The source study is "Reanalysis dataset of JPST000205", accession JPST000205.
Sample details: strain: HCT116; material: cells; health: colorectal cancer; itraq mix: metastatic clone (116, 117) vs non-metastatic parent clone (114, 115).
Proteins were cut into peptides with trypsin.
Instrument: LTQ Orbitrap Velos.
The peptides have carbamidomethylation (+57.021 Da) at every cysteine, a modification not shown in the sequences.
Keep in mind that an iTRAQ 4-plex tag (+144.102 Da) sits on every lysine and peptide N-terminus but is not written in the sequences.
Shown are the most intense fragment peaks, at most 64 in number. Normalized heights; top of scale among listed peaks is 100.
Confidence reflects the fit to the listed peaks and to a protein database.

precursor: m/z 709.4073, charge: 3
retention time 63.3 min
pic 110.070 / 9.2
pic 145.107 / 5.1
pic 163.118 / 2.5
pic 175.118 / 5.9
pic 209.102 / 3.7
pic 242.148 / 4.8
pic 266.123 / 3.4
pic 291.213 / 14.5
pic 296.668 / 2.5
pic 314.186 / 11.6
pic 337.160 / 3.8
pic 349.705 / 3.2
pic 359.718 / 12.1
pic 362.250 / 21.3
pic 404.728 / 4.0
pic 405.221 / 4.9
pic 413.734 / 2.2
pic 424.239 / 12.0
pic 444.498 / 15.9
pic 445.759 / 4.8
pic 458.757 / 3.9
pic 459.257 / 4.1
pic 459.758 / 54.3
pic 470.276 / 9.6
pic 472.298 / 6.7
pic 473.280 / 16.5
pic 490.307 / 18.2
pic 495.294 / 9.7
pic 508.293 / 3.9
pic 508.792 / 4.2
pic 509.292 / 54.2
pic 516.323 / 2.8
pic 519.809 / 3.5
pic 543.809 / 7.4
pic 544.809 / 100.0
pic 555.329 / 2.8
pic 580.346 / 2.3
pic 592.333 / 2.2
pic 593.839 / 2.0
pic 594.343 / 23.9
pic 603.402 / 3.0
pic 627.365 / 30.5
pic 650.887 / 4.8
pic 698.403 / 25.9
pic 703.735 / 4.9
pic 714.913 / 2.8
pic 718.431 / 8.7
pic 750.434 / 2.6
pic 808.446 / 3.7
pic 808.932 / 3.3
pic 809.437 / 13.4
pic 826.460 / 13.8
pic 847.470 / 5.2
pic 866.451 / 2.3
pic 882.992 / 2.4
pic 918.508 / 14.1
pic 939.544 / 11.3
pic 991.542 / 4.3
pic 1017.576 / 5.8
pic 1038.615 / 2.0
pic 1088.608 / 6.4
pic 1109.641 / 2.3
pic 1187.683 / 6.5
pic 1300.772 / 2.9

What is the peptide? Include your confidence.
1) SKVDEAVAVLQAHQAK [90%]

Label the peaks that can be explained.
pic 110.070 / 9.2 imm. H
pic 145.107 / 5.1 cleaved tag
pic 163.118 / 2.5 none
pic 175.118 / 5.9 none
pic 209.102 / 3.7 AH internal
pic 242.148 / 4.8 LQ internal
pic 266.123 / 3.4 HQ internal
pic 291.213 / 14.5 y1
pic 296.668 / 2.5 none
pic 314.186 / 11.6 y4^2
pic 337.160 / 3.8 QAH internal
pic 349.705 / 3.2 y5^2
pic 359.718 / 12.1 b4^2
pic 362.250 / 21.3 y2
pic 404.728 / 4.0 none
pic 405.221 / 4.9 y6-NH3^2
pic 413.734 / 2.2 y6^2
pic 424.239 / 12.0 b5^2
pic 444.498 / 15.9 none
pic 445.759 / 4.8 none
pic 458.757 / 3.9 none
pic 459.257 / 4.1 none
pic 459.758 / 54.3 b6^2
pic 470.276 / 9.6 y7^2
pic 472.298 / 6.7 y3-H2O
pic 473.280 / 16.5 y3-NH3
pic 490.307 / 18.2 y3
pic 495.294 / 9.7 none
pic 508.293 / 3.9 none
pic 508.792 / 4.2 none
pic 509.292 / 54.2 b7^2
pic 516.323 / 2.8 none
pic 519.809 / 3.5 y8^2
pic 543.809 / 7.4 none
pic 544.809 / 100.0 b8^2
pic 555.329 / 2.8 y9^2
pic 580.346 / 2.3 none
pic 592.333 / 2.2 none
pic 593.839 / 2.0 none
pic 594.343 / 23.9 b9^2
pic 603.402 / 3.0 b3
pic 627.365 / 30.5 y4
pic 650.887 / 4.8 b10^2
pic 698.403 / 25.9 y5
pic 703.735 / 4.9 parent-NH3^3
pic 714.913 / 2.8 b11^2
pic 718.431 / 8.7 b4
pic 750.434 / 2.6 b12^2
pic 808.446 / 3.7 none
pic 808.932 / 3.3 none
pic 809.437 / 13.4 y6-NH3
pic 826.460 / 13.8 y6
pic 847.470 / 5.2 b5
pic 866.451 / 2.3 none
pic 882.992 / 2.4 b14^2
pic 918.508 / 14.1 b6
pic 939.544 / 11.3 y7
pic 991.542 / 4.3 none
pic 1017.576 / 5.8 b7
pic 1038.615 / 2.0 y8
pic 1088.608 / 6.4 b8
pic 1109.641 / 2.3 y9
pic 1187.683 / 6.5 b9
pic 1300.772 / 2.9 b10

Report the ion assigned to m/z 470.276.
The signal at m/z 470.276 corresponds to y7^2, namely the last 7 residues (LQAHQAK), charge 2+.